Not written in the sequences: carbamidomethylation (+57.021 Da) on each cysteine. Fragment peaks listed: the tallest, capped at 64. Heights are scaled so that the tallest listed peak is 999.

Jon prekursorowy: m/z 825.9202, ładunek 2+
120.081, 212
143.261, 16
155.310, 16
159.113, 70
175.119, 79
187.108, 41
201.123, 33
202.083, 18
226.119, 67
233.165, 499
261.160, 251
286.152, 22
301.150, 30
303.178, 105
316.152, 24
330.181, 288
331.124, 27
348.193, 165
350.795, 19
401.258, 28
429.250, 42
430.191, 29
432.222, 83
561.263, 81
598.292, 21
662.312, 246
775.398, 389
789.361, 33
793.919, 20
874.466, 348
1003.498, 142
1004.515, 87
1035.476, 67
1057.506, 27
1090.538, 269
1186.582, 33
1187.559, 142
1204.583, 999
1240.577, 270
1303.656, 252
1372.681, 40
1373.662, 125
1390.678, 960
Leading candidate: FISVNSEVLTEEQR [99%]
Mods: none; Mass error: -0.1 ppm; Intensity explained: 90%; Bond coverage: 12 of 13; Protein: Zinc finger protein 888-like (LOC113491658, A0A7E5V8C6); Position in protein: 16-29; Neutral mass: 1649.826 Da; Stretches of unproven order: F1-I2
Peak annotations:
120.081, 212 = imm. F
143.261, 16 = ?
155.310, 16 = ?
159.113, 70 = internal SV-CO
175.119, 79 = y1
187.108, 41 = internal SV
201.123, 33 = internal IS
202.083, 18 = internal NS
226.119, 67 = ?
233.165, 499 = a2
261.160, 251 = b2
286.152, 22 = y2-NH3
301.150, 30 = internal SVN
303.178, 105 = y2
316.152, 24 = internal SEV
330.181, 288 = b3-H2O
331.124, 27 = internal NSE
348.193, 165 = b3
350.795, 19 = ?
401.258, 28 = ?
429.250, 42 = b4-H2O
430.191, 29 = internal VNSE
432.222, 83 = y3
561.263, 81 = y4
598.292, 21 = ?
662.312, 246 = y5
775.398, 389 = y6
789.361, 33 = ?
793.919, 20 = ?
874.466, 348 = y7
1003.498, 142 = y8
1004.515, 87 = ?
1035.476, 67 = ?
1057.506, 27 = ?
1090.538, 269 = y9
1186.582, 33 = y10-H2O
1187.559, 142 = y10-NH3
1204.583, 999 = y10
1240.577, 270 = ?
1303.656, 252 = y11
1372.681, 40 = y12-H2O
1373.662, 125 = y12-NH3
1390.678, 960 = y12

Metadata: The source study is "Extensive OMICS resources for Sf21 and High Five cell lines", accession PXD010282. The study's record names Spodoptera frugiperda and Trichoplusia ni. Conditions of this sample: strain: High Five; material: cells; extract: tryptic peptides, high pH reversed-phase prefractionated; method: MaxQuant Andromeda peak list, HCD FTMS. Protease: trypsin. The peak lists were processed by MaxQuant, which moves fragments of known charge to their 1+ m/z.